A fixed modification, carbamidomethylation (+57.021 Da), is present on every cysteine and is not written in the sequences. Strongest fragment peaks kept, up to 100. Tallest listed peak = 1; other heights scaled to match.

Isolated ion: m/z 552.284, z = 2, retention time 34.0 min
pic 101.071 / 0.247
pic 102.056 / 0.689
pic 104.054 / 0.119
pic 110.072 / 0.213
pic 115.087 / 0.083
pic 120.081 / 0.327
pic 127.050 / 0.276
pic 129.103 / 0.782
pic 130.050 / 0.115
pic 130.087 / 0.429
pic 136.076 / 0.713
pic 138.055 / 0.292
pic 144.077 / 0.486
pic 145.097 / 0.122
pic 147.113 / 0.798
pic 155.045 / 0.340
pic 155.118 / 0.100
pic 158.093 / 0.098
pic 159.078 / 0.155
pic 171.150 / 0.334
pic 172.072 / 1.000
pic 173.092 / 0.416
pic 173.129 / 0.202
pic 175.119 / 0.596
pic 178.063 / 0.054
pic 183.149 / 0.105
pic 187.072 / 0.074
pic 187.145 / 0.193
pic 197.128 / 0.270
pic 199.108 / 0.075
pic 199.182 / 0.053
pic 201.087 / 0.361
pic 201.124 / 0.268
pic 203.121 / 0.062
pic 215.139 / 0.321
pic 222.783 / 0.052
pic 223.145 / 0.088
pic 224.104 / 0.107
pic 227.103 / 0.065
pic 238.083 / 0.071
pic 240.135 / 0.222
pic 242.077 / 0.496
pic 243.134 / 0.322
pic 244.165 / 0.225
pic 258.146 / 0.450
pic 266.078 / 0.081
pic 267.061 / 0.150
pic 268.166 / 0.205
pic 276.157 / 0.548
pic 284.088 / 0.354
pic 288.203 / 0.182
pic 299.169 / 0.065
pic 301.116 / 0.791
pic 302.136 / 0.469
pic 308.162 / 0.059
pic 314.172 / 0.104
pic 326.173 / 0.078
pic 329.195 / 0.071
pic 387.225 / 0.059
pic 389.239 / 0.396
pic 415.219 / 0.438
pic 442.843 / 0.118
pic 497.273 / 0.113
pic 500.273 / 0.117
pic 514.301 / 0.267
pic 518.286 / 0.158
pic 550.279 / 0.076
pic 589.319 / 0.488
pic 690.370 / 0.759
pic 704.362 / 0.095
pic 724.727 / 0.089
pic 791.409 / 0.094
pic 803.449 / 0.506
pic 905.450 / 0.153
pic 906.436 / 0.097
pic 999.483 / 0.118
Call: NGELTAEIEK [0.99]
Molecular formula: C46H78N12O19 | Monoisotopic mass: 1102.5506 Da | Bond coverage: 8 of 9 | Protein match: Tetratricopeptide repeat protein (HMPREF9195_02222, A0AA87NPZ2) | Protein positions: 385-394
Peaks accounted for: 172.072 b2, 147.113 y1, 301.116 b3, 129.103 y1-H2O, 690.370 y6, 102.056 E immonium, 276.157 y2, 803.449 y7, 589.319 y5, 144.077 a2, 302.136 int(TAE), 258.146 y2-H2O, 415.219 int(ELTA), 130.087 y1-NH3, 389.239 y3, 284.088 b3-NH3, 155.045 b2-NH3, 518.286 y4, 500.273 y4-H2O, 314.172 int(AEI)

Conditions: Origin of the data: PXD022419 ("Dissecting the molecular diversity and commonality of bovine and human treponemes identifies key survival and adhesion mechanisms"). Recorded for this sample: organism: Treponema sp. T19; material: cell pellet. Peptides were generated by digestion with trypsin. Spectrometer: Q Exactive.